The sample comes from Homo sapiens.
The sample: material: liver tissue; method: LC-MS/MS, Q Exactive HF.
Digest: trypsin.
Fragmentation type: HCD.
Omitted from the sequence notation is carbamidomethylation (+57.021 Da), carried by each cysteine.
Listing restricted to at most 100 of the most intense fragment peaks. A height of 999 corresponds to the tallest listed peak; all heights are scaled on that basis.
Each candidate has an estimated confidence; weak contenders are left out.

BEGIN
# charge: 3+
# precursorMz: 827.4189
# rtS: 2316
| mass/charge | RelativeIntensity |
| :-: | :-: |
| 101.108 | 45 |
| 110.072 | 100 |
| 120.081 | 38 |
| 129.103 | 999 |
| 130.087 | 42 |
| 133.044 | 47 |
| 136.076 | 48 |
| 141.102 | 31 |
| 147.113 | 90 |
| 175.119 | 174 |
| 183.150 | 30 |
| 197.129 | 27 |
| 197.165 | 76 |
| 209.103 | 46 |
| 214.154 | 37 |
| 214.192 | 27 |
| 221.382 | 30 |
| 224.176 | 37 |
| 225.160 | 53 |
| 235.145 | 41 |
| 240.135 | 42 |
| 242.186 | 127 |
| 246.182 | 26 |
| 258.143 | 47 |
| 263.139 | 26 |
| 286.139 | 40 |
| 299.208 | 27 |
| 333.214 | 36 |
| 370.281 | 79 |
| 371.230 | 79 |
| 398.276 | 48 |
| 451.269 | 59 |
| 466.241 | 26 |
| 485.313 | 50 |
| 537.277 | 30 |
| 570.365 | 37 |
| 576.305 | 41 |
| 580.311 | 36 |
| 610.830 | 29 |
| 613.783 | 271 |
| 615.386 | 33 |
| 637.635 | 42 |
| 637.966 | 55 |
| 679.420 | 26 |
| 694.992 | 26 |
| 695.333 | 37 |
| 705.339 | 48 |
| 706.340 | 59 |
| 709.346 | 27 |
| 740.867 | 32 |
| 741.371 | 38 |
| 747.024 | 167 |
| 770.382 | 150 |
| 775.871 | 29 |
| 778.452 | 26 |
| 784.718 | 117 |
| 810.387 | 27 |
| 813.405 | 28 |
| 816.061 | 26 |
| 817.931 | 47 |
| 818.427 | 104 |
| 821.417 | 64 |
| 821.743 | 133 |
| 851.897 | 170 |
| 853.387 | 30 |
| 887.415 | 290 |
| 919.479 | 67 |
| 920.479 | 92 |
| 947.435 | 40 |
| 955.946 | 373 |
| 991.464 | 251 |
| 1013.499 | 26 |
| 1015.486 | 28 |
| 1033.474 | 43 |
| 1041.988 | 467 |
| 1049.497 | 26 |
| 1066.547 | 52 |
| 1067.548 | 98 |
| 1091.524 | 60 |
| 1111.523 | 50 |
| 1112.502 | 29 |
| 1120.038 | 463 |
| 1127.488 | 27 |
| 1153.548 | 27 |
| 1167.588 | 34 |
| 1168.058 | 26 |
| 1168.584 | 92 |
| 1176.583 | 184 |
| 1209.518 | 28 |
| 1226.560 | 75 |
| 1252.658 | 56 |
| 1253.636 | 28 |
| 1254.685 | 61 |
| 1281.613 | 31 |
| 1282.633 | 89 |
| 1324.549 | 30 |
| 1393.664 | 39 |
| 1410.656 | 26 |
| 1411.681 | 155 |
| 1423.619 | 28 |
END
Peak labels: a1 (101.108); imm(H) (110.072); imm(C(cam)) (133.044); imm(Y) (136.076); b3-H2O^2+ (141.102); y1 (175.119); int. AH (209.103); a2 (214.192); b2-H2O (224.176); b2-NH3 (225.160); int. YV-CO (235.145); int. GVT-H2O (240.135); b2 (242.186); int. GVT (258.143); int. YV (263.139); b3 (299.208); a4 (370.281); int. LGVT (371.230); b4 (398.276); y3 (451.269); b6 (570.365); y4 (580.311); y9^2+ (613.783); y5 (709.346); y19^3+ (747.024); b8 (778.452); y20^3+ (784.718); parent-H2O^3+ (821.417); parent-NH3^3+ (821.743); y13^2+ (851.897); y14^2+ (887.415); y15-NH3^2+ (947.435); y15^2+ (955.946); y16^2+ (991.464); b18^2+ (1015.486); y17-NH3^2+ (1033.474); y17^2+ (1041.988); y8-NH3 (1049.497); y18^2+ (1091.524); y19-NH3^2+ (1111.523); y19^2+ (1120.038); y20-NH3^2+ (1168.058); y20^2+ (1176.583); y9 (1226.560); b12 (1254.685); y10-NH3 (1324.549); y11-NH3 (1423.619)
Potential peptides:
1. KLGVTAHAYVVDCSNREEIYR - 99%
Molecular formula: C107H170N32O34S | Calculated mass: 2479.2278 Da | Precursor mass error: +2.9 ppm | Explained intensity: 58% | Bond coverage: 13 of 20 | From protein: 17-beta-hydroxysteroid dehydrogenase 13 (HSD17B13, Q7Z5P4) | Position in protein: 82-102 | Protein's organism: Homo sapiens | Precursor neutral mass: 2479.235 Da | Stretches of unproven order: Y9-D12, C13-R16, I19-Y20